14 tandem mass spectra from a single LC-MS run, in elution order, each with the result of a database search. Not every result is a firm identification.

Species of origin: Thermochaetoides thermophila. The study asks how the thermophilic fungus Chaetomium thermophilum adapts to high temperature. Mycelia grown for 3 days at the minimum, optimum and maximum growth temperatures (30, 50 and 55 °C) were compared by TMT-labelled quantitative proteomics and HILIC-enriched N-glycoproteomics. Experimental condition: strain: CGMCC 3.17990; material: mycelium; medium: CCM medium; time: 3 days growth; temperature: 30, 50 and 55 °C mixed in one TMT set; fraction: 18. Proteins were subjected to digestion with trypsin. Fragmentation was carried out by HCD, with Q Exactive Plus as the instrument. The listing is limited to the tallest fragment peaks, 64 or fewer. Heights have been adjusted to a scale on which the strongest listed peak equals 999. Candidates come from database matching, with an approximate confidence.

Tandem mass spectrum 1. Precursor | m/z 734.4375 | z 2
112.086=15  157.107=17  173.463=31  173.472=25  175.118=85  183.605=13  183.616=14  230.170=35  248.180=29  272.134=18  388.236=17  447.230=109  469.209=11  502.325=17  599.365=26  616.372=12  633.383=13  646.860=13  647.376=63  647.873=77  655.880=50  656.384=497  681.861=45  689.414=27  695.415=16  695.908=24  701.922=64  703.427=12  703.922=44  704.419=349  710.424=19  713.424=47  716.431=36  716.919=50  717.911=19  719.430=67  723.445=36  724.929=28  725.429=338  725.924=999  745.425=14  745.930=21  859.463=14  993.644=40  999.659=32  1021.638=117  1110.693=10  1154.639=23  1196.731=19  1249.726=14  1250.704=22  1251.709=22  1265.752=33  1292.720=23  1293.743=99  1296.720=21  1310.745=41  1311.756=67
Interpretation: unassigned

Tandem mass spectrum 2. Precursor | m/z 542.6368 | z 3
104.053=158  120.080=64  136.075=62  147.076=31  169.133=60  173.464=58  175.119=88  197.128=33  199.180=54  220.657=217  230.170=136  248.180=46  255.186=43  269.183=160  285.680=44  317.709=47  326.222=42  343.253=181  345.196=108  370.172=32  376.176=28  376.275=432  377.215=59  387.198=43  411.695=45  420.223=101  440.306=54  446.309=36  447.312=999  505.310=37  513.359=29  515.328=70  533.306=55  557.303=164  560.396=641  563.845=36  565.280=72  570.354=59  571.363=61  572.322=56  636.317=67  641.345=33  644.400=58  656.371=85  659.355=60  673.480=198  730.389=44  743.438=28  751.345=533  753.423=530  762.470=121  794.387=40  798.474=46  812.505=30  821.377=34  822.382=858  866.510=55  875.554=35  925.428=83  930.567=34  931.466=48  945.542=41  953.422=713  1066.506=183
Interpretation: (tmt)-N(deam)GYADAMLIAK(tmt) [near certain, 99%]
Interpreted peaks: {"104.053": "immonium M", "136.075": "immonium Y", "230.170": "intact tag", "345.196": "b1", "376.275": "y1", "447.312": "y2", "560.396": "y3", "565.280": "b3", "636.317": "b4", "673.480": "y4", "751.345": "b5", "794.387": "a6", "822.382": "b6", "875.554": "y6", "925.428": "a7", "953.422": "b7", "1066.506": "b8"}

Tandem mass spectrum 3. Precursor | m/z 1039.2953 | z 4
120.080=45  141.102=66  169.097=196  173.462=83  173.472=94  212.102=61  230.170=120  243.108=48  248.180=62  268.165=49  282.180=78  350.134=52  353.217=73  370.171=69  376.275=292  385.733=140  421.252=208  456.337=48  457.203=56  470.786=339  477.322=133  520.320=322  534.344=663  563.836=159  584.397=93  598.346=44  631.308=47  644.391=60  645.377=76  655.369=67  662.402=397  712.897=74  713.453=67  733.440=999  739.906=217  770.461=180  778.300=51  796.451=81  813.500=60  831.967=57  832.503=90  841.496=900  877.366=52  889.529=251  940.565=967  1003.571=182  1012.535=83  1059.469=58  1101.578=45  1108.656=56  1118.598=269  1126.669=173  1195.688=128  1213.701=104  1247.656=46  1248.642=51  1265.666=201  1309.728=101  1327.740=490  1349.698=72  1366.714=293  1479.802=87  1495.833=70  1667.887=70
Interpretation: (tmt)-LLQEGAVVSSNPAIAYDADNQVSTLTFDNGVAQGTK(tmt) as its M+2 isotope [very likely, 95%]
Interpreted peaks: {"120.080": "immonium F", "141.102": "internal PA-CO", "169.097": "internal PA", "212.102": "internal NP", "230.170": "intact tag", "243.108": "internal NQ", "282.180": "internal PAI", "350.134": "internal AYD", "353.217": "internal PAIA", "370.171": "internal SNPA", "376.275": "y1", "456.337": "b2", "457.203": "internal DNQV", "477.322": "y2", "534.344": "y3", "584.397": "b3", "631.308": "internal PAIAYD", "644.391": "y4-H2O", "645.377": "y4-NH3", "662.402": "y4", "733.440": "y5", "770.461": "b5", "813.500": "a6", "832.503": "y6", "841.496": "b6", "889.529": "y7", "940.565": "b7", "1003.571": "y8", "1101.578": "y9-NH3", "1108.656": "b9-H2O", "1118.598": "y9", "1126.669": "b9", "1195.688": "b10-H2O", "1213.701": "b10", "1247.656": "y10-H2O", "1248.642": "y10-NH3", "1265.666": "y10", "1309.728": "b11-H2O", "1327.740": "b11", "1349.698": "y11-NH3", "1366.714": "y11", "1479.802": "y12", "1495.833": "b13", "1667.887": "y14"}

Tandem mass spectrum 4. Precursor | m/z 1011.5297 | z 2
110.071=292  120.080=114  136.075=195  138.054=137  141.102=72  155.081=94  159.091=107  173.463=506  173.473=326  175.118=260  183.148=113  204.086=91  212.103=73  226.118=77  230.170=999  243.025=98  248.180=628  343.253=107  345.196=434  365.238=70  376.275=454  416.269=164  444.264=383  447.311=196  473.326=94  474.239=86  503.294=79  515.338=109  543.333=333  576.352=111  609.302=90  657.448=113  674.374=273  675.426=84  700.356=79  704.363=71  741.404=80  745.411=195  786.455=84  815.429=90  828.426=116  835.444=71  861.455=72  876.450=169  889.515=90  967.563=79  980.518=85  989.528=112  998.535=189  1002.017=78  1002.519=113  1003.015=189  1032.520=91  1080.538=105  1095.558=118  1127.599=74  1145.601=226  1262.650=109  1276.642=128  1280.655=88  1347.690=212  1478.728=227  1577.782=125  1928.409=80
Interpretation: (tmt)-DVVMAMFGISHTINTR as its M+1 isotope [near certain, 99%]
Interpreted peaks: {"110.071": "immonium H", "120.080": "immonium F", "175.118": "y1", "230.170": "intact tag", "345.196": "b1", "416.269": "a2", "444.264": "b2", "503.294": "y4", "515.338": "a3", "543.333": "b3", "674.374": "b4", "700.356": "b11-H2O²⁺", "741.404": "y6", "745.411": "b5", "828.426": "y7", "876.450": "b6", "980.518": "y9-H2O", "998.535": "y9", "1002.017": "precursor-H2O²⁺", "1002.519": "precursor-NH3²⁺", "1003.015": "precursor-NH3²⁺ 13C", "1080.538": "b8", "1127.599": "y10-H2O", "1145.601": "y10", "1262.650": "b10-H2O", "1276.642": "y11", "1280.655": "b10", "1347.690": "y12", "1478.728": "y13", "1577.782": "y14"}

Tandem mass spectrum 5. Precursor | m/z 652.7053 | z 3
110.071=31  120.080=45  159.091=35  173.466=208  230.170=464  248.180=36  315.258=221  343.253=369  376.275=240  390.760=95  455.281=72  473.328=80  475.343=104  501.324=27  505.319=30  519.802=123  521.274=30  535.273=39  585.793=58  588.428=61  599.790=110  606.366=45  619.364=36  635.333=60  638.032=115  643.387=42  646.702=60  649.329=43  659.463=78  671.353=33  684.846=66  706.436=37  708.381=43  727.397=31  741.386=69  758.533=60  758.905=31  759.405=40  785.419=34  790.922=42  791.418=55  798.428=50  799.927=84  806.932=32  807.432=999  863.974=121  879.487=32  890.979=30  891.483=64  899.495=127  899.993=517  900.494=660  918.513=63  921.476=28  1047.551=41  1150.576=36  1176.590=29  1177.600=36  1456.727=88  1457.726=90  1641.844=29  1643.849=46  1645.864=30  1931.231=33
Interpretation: (tmt)-LPTFTEEEVALVK(tmt) and a sodium ion in place of a proton (+21.982 Da), position not fixed by the fragments [very likely, 90%]
Interpreted peaks: {"120.080": "immonium F", "230.170": "intact tag", "315.258": "a1", "343.253": "b1", "376.275": "y1", "455.281": "y6²⁺", "475.343": "y2", "519.802": "y7²⁺", "588.428": "y3", "646.702": "precursor-H2O³⁺", "659.463": "y4", "708.381": "y10²⁺", "758.533": "y5", "758.905": "y11²⁺", "759.405": "y11²⁺ 13C", "798.428": "y12-H2O²⁺", "807.432": "y12²⁺", "900.494": "b6-H2O", "918.513": "b6", "1047.551": "b7"}

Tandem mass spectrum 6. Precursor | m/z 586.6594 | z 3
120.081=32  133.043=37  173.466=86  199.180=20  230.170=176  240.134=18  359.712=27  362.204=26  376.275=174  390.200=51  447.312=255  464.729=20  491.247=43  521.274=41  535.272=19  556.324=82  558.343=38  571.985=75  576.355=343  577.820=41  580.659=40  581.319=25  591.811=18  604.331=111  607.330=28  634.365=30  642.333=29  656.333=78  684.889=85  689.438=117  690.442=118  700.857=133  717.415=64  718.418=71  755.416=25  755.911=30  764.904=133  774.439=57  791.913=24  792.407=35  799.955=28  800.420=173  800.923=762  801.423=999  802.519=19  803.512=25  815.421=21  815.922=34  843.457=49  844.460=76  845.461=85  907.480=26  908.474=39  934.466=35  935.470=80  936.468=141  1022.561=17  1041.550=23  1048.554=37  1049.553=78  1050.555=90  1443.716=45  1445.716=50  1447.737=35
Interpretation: no peptide assigned

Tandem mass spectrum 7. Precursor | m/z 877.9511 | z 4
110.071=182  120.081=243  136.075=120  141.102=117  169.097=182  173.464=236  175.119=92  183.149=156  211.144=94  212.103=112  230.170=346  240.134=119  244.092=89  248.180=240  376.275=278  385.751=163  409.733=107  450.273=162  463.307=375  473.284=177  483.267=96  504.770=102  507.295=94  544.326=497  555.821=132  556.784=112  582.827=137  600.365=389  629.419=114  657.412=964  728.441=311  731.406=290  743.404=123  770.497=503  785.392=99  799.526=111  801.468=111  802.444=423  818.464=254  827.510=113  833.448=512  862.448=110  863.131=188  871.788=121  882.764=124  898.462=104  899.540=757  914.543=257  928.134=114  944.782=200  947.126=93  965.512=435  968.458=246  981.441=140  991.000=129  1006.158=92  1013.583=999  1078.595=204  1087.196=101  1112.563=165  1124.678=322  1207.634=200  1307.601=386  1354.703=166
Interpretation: (tmt)-SLNILENP(ox)AASGDGEEPTLFELYAMHSK(tmt) as its M+1 isotope [very likely, 95%]
Interpreted peaks: {"110.071": "immonium H", "120.081": "immonium F", "136.075": "immonium Y", "230.170": "intact tag", "244.092": "internal EN", "376.275": "y1", "463.307": "y2", "544.326": "b3", "600.365": "y3", "629.419": "a4", "657.412": "b4", "731.406": "y4", "770.497": "b5", "802.444": "y5", "833.448": "y12²⁺", "899.540": "b6", "965.512": "y6", "991.000": "y15²⁺", "1013.583": "b7", "1078.595": "y7", "1207.634": "y8", "1354.703": "y9"}

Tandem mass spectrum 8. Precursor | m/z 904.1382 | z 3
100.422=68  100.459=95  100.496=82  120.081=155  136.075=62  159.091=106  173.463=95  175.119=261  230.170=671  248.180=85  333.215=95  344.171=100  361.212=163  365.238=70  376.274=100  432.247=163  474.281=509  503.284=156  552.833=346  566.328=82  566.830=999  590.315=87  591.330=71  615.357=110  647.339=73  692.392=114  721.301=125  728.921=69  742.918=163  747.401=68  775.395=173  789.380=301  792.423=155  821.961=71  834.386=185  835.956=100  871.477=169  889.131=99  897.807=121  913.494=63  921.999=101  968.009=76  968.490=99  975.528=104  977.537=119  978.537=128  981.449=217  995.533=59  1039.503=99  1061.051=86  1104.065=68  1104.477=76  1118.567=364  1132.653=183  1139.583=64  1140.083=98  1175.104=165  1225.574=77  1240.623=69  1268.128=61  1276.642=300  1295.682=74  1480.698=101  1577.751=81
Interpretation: (tmt)-MAASGQK(tmt)PPGTWATFMDIWR as its M+1 isotope [near certain, 99%]
Interpreted peaks: {"120.081": "immonium F", "159.091": "immonium W", "175.119": "y1", "230.170": "intact tag", "333.215": "a1", "344.171": "y2-NH3", "361.212": "b1", "432.247": "b2", "474.281": "y3", "503.284": "b3", "566.830": "b7²⁺", "590.315": "b4", "615.357": "b8²⁺", "647.339": "b5", "692.392": "b10²⁺", "742.918": "b11²⁺", "747.401": "a6", "775.395": "b6", "789.380": "y13²⁺", "835.956": "b12²⁺", "871.477": "b13²⁺", "897.807": "precursor-H2O³⁺", "913.494": "b14-NH3²⁺", "921.999": "b14²⁺", "968.009": "y14²⁺", "995.533": "b15²⁺", "1039.503": "y8", "1061.051": "b16²⁺", "1104.065": "y17²⁺", "1118.567": "b17²⁺", "1132.653": "b7", "1139.583": "y18²⁺", "1140.083": "y18²⁺ 13C", "1175.104": "b18²⁺", "1225.574": "y9", "1480.698": "y12", "1577.751": "y13"}

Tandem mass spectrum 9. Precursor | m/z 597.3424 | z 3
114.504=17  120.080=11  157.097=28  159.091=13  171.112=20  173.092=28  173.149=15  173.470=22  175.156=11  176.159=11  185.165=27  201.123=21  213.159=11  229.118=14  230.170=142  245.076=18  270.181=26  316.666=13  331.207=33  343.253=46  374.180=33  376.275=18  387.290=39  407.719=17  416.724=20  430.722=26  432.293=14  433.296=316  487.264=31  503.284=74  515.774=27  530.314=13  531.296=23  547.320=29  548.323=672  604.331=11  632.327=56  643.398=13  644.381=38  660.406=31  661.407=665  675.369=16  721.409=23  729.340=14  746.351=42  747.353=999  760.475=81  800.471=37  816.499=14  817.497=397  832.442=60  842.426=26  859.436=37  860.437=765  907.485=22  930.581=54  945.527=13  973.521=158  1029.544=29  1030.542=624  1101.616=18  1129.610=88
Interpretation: (tmt)-IC(cam)EDILGVLD(cam)K(tmt) [very likely, 90%]
Interpreted peaks: {"157.097": "internal GV", "171.112": "internal LG", "185.165": "internal VL-CO", "201.123": "internal DI-CO", "213.159": "internal VL", "229.118": "internal DI", "230.170": "intact tag", "245.076": "internal ED", "270.181": "internal LGV", "331.207": "y3²⁺", "343.253": "b1", "376.275": "y1", "503.284": "b2", "530.314": "y2-H2O", "531.296": "y2-NH3", "548.323": "y2", "604.331": "a3", "632.327": "b3", "643.398": "y3-H2O", "661.407": "y3", "729.340": "b4-H2O", "747.353": "b4", "760.475": "y4", "800.471": "y5-NH3", "817.497": "y5", "832.442": "a5", "842.426": "b5-H2O", "860.437": "b5", "930.581": "y6", "945.527": "a6", "973.521": "b6", "1030.542": "b7", "1101.616": "a8", "1129.610": "b8"}

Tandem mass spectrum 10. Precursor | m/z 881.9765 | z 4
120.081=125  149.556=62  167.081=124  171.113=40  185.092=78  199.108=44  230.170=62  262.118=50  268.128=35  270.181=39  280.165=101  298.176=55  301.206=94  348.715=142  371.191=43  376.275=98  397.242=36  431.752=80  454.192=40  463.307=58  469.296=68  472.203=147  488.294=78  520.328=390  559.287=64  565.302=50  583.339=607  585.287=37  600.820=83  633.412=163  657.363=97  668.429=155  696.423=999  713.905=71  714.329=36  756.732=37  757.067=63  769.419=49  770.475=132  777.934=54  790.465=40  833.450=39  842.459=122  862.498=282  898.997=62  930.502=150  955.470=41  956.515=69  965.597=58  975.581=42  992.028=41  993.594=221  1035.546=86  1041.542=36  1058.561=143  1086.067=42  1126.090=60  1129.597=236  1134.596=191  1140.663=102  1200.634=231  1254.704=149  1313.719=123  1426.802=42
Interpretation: (tmt)-APANLPSIFNPTSADIEQLLAAQC(cam)HIGSK(tmt) as its M+3 isotope [near certain, 99%]
Interpreted peaks: {"120.081": "immonium F", "167.081": "internal PS-H2O", "171.113": "internal IG", "185.092": "internal PS", "199.108": "internal PT", "230.170": "intact tag", "262.118": "internal FN", "280.165": "internal LPS-H2O", "298.176": "internal LPS", "301.206": "b1", "371.191": "internal IEQ", "376.275": "y1", "463.307": "y2", "469.296": "b3", "472.203": "internal PTSAD", "520.328": "y3", "559.287": "internal PSIFN", "565.302": "y8²⁺", "583.339": "b4", "585.287": "internal PTSADI", "600.820": "y9²⁺", "633.412": "y4", "657.363": "y10²⁺", "668.429": "a5", "696.423": "b5", "713.905": "y11²⁺", "756.732": "y19³⁺", "757.067": "y19³⁺ 13C", "769.419": "y12-NH3²⁺", "770.475": "y5", "777.934": "y12²⁺", "833.450": "y13-H2O²⁺", "842.459": "y13²⁺", "862.498": "b7-H2O", "898.997": "y14²⁺", "930.502": "y6", "956.515": "y15²⁺", "965.597": "a8", "975.581": "b8-H2O", "992.028": "y16²⁺", "993.594": "b8", "1035.546": "y17²⁺", "1041.542": "y7-NH3", "1058.561": "y7", "1086.067": "y18²⁺", "1126.090": "y19-NH3²⁺", "1129.597": "y8", "1134.596": "y19²⁺", "1140.663": "b9", "1200.634": "y9", "1254.704": "b10", "1313.719": "y10", "1426.802": "y11"}

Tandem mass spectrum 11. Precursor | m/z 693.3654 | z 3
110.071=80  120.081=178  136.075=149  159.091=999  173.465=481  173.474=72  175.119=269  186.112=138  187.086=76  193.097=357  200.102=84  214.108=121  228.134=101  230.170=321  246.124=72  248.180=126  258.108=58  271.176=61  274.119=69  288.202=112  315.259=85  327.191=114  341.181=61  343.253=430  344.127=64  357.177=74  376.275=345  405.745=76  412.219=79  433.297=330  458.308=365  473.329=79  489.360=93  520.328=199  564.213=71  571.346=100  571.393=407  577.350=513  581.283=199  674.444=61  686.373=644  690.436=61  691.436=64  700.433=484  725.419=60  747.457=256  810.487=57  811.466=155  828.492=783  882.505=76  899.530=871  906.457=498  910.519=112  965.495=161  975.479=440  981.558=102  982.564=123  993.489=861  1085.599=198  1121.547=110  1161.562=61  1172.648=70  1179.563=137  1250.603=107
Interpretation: no confident match

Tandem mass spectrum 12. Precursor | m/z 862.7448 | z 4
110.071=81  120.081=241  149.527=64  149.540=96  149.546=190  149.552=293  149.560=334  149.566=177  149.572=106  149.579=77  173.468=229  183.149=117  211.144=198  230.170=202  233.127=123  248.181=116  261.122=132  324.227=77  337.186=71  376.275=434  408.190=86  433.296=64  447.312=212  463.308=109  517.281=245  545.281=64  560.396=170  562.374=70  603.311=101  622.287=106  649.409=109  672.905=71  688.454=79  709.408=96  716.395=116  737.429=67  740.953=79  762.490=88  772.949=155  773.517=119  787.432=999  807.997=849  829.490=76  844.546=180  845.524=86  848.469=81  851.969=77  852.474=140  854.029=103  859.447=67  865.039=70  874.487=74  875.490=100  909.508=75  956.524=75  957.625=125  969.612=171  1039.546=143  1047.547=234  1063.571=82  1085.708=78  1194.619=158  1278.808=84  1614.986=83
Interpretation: (tmt)-VNC(cam)LAPYFVDTPLLPPAAHALLAGGVLAK(tmt) as its M+1 isotope [near certain, 99%]
Interpreted peaks: {"110.071": "immonium H", "120.081": "immonium F", "183.149": "internal PL-CO", "211.144": "internal PL", "230.170": "intact tag", "233.127": "internal PY-CO", "261.122": "internal PY", "324.227": "internal PLL", "337.186": "internal PPAA", "376.275": "y1", "408.190": "internal PYF", "447.312": "y2", "545.281": "internal PPAAHA", "560.396": "y3", "603.311": "b3", "622.287": "internal PYFVD", "716.395": "b4", "787.432": "b5", "807.997": "y15²⁺", "844.546": "y7", "957.625": "y8", "969.612": "y18²⁺", "1047.547": "b7", "1194.619": "b8", "1278.808": "y11", "1614.986": "y15"}

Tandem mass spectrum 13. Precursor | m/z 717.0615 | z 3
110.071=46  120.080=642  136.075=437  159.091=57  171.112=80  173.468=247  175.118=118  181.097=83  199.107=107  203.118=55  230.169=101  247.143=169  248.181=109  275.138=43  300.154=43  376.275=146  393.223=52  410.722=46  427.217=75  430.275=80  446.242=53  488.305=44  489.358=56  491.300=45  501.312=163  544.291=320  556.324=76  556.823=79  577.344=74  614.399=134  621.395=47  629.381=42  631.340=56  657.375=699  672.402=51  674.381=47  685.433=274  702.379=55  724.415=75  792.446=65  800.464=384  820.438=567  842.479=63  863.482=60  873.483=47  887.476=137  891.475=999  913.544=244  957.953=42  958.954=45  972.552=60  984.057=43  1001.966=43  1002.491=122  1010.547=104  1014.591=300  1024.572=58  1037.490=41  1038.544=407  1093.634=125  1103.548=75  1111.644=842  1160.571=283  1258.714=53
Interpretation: (tmt)-QAN(deam)LYAFPTIDALAAALR [likely, 65%]; else (tmt)-Q(deam)ANLYAFPTIDALAAALR [long shot, 35%]
Interpreted peaks for the leading candidate: {"120.080": "immonium F", "136.075": "immonium Y", "171.112": "internal PT-CO", "175.118": "y1", "181.097": "internal PT-H2O", "199.107": "internal PT", "230.169": "intact tag", "300.154": "internal AN(deam)L", "427.217": "internal PTID", "430.275": "y4", "501.312": "y5", "544.291": "b3", "556.324": "y11²⁺", "556.823": "y11²⁺ 13C", "614.399": "y6", "629.381": "a4", "657.375": "b4", "685.433": "y7", "792.446": "a5", "800.464": "y8", "820.438": "b5", "863.482": "a6", "887.476": "y17-H2O²⁺", "891.475": "b6", "913.544": "y9", "1010.547": "a7", "1014.591": "y10", "1038.544": "b7", "1093.634": "y11-H2O", "1111.644": "y11", "1258.714": "y12"}

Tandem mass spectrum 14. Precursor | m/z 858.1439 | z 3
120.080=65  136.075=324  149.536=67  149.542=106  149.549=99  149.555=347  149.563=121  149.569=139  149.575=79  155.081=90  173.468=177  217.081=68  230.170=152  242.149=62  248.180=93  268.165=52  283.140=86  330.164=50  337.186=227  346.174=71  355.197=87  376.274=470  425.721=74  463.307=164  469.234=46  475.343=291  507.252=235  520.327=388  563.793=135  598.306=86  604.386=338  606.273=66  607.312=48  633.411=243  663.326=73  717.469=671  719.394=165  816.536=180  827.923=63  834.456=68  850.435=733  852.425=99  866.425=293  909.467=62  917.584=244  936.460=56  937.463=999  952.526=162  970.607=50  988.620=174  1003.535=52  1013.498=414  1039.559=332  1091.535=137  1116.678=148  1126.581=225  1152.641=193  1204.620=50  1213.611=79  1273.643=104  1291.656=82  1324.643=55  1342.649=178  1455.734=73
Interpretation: (tmt)-MASSLMYLSELQATVLEVK(tmt) as its M+1 isotope [near certain, 99%]
Interpreted peaks: {"136.075": "immonium Y", "217.081": "internal SE", "230.170": "intact tag", "242.149": "internal LQ", "330.164": "internal LSE", "376.274": "y1", "475.343": "y2", "604.386": "y3", "717.469": "y4", "719.394": "b5", "816.536": "y5", "850.435": "b6", "917.584": "y6", "970.607": "y7-H2O", "988.620": "y7", "1013.498": "b7", "1116.678": "y8", "1126.581": "b8", "1213.611": "b9", "1324.643": "b10-H2O", "1342.649": "b10", "1455.734": "b11"}